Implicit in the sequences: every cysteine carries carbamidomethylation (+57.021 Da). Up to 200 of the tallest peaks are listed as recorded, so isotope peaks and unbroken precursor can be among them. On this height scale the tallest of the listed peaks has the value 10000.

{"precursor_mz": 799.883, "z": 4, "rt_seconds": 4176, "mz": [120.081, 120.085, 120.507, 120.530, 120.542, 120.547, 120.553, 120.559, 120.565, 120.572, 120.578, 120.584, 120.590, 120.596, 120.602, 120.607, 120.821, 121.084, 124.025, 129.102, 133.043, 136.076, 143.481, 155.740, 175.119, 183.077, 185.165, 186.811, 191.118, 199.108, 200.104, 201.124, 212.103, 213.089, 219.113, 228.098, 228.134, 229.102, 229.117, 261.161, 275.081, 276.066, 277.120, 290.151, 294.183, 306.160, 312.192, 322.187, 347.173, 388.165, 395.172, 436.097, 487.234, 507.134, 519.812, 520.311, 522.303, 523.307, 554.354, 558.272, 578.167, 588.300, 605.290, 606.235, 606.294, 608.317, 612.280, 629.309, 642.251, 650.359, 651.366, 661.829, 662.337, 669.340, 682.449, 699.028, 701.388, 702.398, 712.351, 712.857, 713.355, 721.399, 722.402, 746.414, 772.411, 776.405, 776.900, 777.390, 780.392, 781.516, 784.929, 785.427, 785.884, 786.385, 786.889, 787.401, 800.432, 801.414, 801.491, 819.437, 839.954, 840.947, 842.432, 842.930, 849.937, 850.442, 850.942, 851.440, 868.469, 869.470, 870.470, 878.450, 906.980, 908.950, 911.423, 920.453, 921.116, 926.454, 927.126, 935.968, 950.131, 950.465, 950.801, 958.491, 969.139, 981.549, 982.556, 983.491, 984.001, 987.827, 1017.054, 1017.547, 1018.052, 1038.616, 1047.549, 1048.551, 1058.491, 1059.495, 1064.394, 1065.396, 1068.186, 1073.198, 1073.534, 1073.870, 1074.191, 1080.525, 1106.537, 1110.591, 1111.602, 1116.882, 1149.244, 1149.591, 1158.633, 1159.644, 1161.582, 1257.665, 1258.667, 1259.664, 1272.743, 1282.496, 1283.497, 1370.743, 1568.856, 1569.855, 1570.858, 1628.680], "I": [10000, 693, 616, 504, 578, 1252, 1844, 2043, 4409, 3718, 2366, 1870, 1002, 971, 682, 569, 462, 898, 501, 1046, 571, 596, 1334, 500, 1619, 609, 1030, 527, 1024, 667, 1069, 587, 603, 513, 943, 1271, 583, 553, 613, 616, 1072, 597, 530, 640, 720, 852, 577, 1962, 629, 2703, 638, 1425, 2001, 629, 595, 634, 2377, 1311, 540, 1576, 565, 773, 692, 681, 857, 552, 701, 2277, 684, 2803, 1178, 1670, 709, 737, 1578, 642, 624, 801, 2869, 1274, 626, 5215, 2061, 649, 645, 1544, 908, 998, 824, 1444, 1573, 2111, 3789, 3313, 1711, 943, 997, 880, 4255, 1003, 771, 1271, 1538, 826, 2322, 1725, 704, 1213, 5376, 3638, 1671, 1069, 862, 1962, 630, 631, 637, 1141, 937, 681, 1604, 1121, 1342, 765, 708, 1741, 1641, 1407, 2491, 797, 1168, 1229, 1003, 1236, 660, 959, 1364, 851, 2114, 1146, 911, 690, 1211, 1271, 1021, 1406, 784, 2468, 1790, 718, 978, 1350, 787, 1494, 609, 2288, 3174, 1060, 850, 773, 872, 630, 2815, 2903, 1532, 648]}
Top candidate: CNLVAACCDFAFAQPTLFELFAQSLFR
Probability correct: 99%
Close rivals: none
Formula: C145H214N36O40S3 | Bonds covered: 18 of 26 | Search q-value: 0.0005 | Observed mass: 3195.503 Da
Peak assignments: 120.08 [F immonium], 133.04 [a1], 175.12 [y1], 275.08 [b2], 290.15 [internal-AFA], 294.18 [internal-PTL-H2O], 312.19 [internal-PTL], 322.19 [y2], 347.17 [internal-FAQ], 388.17 [b3], 436.10 [internal-CCD], 487.23 [b4], 507.13 [internal-ACCD], 522.30 [y4], 523.31 [y4 M+1], 558.27 [b5], 588.30 [internal-PTLFE], 612.28 [b6-NH3], 629.31 [b6], 650.36 [y5], 651.37 [y5 M+1], 701.39 [internal-PTLFEL], 721.40 [y6], 722.40 [y6 M+1], 784.93 [y13++], 785.43 [y13++ M+1], 839.95 [y14-H2O++], 868.47 [y7], 869.47 [y7 M+1], 870.47 [y7 M+2], 981.55 [y8], 982.56 [y8 M+1], 1064.39 [b9], 1065.40 [b9 M+1], 1110.59 [y9], 1111.60 [y9 M+1], 1257.67 [y10], 1258.67 [y10 M+1], 1259.66 [y10 M+2], 1282.50 [b11], 1283.50 [b11 M+1], 1370.74 [y11], 1568.86 [y13], 1569.86 [y13 M+1], 1570.86 [y13 M+2], 1628.68 [b14]

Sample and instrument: Taxonomy: Caenorhabditis elegans. Conditions of this sample: treatment: BS3 cross-linking; dose: 0.5 mM BS3; extract: in-gel trypsin digest of cross-linked bands. Proteolytic enzyme: trypsin. Acquisition instrument: Orbitrap Ascend.